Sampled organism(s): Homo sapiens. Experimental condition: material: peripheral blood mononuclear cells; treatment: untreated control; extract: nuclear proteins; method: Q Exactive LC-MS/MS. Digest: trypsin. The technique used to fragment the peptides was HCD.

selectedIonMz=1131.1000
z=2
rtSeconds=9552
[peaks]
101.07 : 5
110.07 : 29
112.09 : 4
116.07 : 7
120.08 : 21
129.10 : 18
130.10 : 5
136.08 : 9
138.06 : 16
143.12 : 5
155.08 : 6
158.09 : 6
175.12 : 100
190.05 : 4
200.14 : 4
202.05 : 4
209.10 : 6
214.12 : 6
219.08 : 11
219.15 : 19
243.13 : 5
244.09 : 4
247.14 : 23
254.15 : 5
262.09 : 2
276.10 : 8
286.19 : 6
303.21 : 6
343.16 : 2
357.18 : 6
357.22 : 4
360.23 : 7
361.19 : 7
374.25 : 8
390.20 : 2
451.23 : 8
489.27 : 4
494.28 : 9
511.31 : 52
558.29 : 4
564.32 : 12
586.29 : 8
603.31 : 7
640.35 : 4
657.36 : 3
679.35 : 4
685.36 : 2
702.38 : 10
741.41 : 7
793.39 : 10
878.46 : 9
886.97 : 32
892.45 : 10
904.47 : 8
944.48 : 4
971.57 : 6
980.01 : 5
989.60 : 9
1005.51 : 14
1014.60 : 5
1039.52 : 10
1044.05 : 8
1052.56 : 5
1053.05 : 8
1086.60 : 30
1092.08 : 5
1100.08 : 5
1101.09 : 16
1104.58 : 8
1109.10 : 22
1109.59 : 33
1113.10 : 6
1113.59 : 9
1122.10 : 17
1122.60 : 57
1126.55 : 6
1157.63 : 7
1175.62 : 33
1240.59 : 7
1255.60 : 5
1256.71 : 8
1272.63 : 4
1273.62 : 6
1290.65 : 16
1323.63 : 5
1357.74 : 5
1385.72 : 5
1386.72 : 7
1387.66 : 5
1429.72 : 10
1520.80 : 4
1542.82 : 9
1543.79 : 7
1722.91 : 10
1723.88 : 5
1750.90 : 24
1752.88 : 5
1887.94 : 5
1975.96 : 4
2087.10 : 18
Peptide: VFLENVIRDAVTYTEHAKR 0.99
Chemical formula: C101H161N29O30
Theoretical neutral mass: 2260.1964 Da
Mass error: -4.8 ppm
Bonds covered: 16 of 18
From protein: Histone H4 (H4C1, P62805)
Protein positions: 61-79
Taxon: Homo sapiens
Residues the ladder does not order: V1-F2, I7-R8
Peak identities: 175.12 -> y(1)+ | 303.21 -> y(2)+ | 374.25 -> y(3)+ | 511.31 -> y(4)+ | 640.35 -> y(5)+ | 741.41 -> y(6)+ | 904.47 -> y(7)+ | 1005.51 -> y(8)+ | 1104.58 -> y(9)+ | 1175.62 -> y(10)+ | 1290.65 -> y(11)+ | 886.97 -> y(15)++ | 247.14 -> b(2)+ | 360.23 -> b(3)+ | 489.27 -> b(4)+ | 603.31 -> b(5)+ | 702.38 -> b(6)+ | 971.57 -> b(8)+ | 1086.60 -> b(9)+ | 1157.63 -> b(10)+ | 1256.71 -> b(11)+ | 1357.74 -> b(12)+ | 1520.80 -> b(13)+ | 1750.90 -> b(15)+ | 1887.94 -> b(16)+ | 944.48 -> b(16)++ | 980.01 -> b(17)++ | 2087.10 -> b(18)+ | 1044.05 -> b(18)++ | 158.09 -> y(1)-NH3+ | 286.19 -> y(2)-NH3+ | 357.22 -> y(3)-NH3+ | 494.28 -> y(4)-NH3+ | 1272.63 -> y(11)-H2O+ | 1273.62 -> y(11)-NH3+ | 1429.72 -> y(12)-NH3+ | 1542.82 -> y(13)-NH3+ | 878.46 -> y(15)-NH3++ | 586.29 -> b(5)-NH3+ | 685.36 -> b(6)-NH3+ | 219.15 -> a(2)+ | 1722.91 -> a(15)+ | 1122.10 -> p-H2O++ | 1122.60 -> p-NH3++ | 200.14 -> int(AK) | 209.10 -> int(HA) | 214.12 -> int(NV) | 243.13 -> int(LE) | 244.09 -> int(EN) | 343.16 -> int(ENV) | 357.18 -> int(LEN) | 390.20 -> int(FLE) | 110.07 -> H immonium | 112.09 -> R-NH3 immonium | 120.08 -> F immonium | 136.08 -> Y immonium